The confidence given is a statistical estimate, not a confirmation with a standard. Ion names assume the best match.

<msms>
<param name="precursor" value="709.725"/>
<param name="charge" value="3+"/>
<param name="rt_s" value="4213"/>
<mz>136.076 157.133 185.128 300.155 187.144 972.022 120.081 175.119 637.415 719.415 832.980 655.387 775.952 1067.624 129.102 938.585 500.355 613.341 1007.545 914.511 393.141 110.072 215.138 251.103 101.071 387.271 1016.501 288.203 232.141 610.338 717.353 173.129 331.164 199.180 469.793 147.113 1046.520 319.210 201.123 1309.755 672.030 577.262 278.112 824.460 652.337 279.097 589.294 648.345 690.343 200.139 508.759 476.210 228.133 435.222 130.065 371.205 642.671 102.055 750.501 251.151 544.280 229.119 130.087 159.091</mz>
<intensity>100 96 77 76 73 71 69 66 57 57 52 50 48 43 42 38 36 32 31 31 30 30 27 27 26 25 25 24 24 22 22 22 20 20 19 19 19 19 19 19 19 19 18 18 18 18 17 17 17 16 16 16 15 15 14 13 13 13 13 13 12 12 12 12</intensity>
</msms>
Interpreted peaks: 136.076 is imm. Y; 157.133 is a2; 185.128 is b2; 300.155 is b3; 187.144 is int(TL-CO); 972.022 is y15^2; 175.119 is y1; 637.415 is y5; 719.415 is y11^2; 832.980 is y13^2; 655.387 is y10^2; 775.952 is y12^2; 1067.624 is y9; 938.585 is y8; 500.355 is y4; 1007.545 is y16^2; 914.511 is y14^2; 393.141 is int(DYN); 110.072 is imm. H; 215.138 is int(TL); 251.103 is int(DY-CO); 101.071 is imm. Q; 387.271 is y3; 288.203 is y2; 469.793 is y8^2; 319.210 is y5^2; 1309.755 is y10; 672.030 is y16^3; 577.262 is b5; 278.112 is int(YN); 824.460 is y13-NH3^2; 279.097 is int(DY); 690.343 is b6; 200.139 is int(NI-CO); 228.133 is int(NI); 371.205 is int(QK(+114.04)); 102.055 is imm. E; 750.501 is y6; 251.151 is int(LH)
Assignment: LADYNIQK(+114.04)ESTLHLVLR (prob. 50%); else LADYNIQK(+114.04)ESTLHLVIR (prob. 50%)
The sequence fits with Ile and with Leu.
Precursor neutral mass: 2126.153 Da

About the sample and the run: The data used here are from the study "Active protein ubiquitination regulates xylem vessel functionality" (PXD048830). The sample comes from Arabidopsis thaliana. Arabidopsis seedlings carrying inducible VND7-VP16-GR, vector control, and seiv6 or seiv9 suppressor mutants were treated with dexamethasone or DMSO for 6 h. Ubiquitinated peptides were enriched and profiled to see how VND7 induction changes ubiquitination and how seiv mutations disturb it. Conditions of this sample: material: seedling; treatment: dexamethasone (DEX); dose: 10 uM; time: 6 h; medium: Murashige and Skoog medium; extract: ubiquitin remnant (K-ε-GG) peptide immunoprecipitation. The enzyme used for digestion was trypsin. MS/MS on Q Exactive Plus, fragmentation by HCD.